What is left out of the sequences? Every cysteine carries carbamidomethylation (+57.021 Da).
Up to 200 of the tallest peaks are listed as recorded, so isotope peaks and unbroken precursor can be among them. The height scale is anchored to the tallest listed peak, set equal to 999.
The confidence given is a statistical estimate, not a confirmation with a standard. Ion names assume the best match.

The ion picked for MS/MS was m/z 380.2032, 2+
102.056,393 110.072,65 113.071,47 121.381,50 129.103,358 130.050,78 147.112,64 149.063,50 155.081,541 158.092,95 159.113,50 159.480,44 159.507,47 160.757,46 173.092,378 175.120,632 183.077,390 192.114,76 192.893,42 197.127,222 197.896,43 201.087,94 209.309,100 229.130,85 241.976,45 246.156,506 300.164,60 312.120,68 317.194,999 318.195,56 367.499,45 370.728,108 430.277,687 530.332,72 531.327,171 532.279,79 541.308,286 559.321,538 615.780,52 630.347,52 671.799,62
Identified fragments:
- a1, 102.056
- y1-NH3, 158.092
- a2, 173.092
- y1, 175.120
- b2-H2O, 183.077
- b2, 201.087
- y2-NH3, 229.130
- y2, 246.156
- y3-NH3, 300.164
- b3-H2O, 312.120
- y3, 317.194
- y3 iso1, 318.195
- y4, 430.277
- y5-H2O, 541.308
- y5, 559.321
Proposed peptide: EAELAAR
Estimated confidence: confident, 99%
Mods: none
Chemical formula: C31H54N10O12
Error: -0.6 ppm
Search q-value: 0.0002
From protein: Protein NDRG2 (NDRG2, Q9UN36)
Protein positions: 26-32
Organism: Homo sapiens

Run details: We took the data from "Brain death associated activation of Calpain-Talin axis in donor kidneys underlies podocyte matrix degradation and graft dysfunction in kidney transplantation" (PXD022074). Sampled organism(s): Homo sapiens. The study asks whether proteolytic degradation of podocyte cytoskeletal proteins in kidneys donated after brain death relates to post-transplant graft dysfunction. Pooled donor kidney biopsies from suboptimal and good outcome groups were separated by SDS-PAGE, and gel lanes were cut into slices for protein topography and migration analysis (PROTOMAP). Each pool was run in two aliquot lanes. Recorded for this sample: run type: fraction series; material: kidney cortex biopsy, pooled; fraction: gel slice 15. Protease used: trypsin. What were the spectra measured on? Q Exactive HF.